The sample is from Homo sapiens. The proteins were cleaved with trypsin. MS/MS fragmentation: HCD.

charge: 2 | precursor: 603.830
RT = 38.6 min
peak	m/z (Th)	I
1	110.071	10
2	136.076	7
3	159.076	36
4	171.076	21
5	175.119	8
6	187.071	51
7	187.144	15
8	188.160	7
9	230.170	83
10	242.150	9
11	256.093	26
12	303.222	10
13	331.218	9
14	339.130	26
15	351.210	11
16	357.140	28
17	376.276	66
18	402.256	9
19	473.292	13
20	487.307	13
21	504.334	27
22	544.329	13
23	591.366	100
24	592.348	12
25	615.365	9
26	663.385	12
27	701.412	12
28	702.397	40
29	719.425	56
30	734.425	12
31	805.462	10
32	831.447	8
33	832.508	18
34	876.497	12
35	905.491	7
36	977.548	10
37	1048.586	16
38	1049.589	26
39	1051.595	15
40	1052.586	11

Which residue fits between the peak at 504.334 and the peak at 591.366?
The step is 87.032; serine (S) has residue mass 87.032 and matches it.

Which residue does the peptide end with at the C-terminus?
Lysine, i.e. K.

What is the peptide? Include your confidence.
1. DASTLQSQK(tmt) (99%)

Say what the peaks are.
y3 591.366 | whole tag 230.170 | y1 376.276 | y4 719.425 | b2 187.071 | y4-NH3 702.397 | a2 159.076 | b4-H2O 357.140 | y2 504.334 | b3-H2O 256.093 | y5 832.508 | y2-NH3 487.307 | y4-H2O 701.412 | y4-H2O++ 351.210 | LQ internal 242.150

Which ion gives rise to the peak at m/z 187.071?
That peak, m/z 187.071, is b2: the first 2 residues (DA), charge 1+.

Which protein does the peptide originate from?
High mobility group nucleosome-binding domain-containing protein 4 (HMGN4, O00479), residues 74 to 82.

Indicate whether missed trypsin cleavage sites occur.
None.

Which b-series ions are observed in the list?
b2.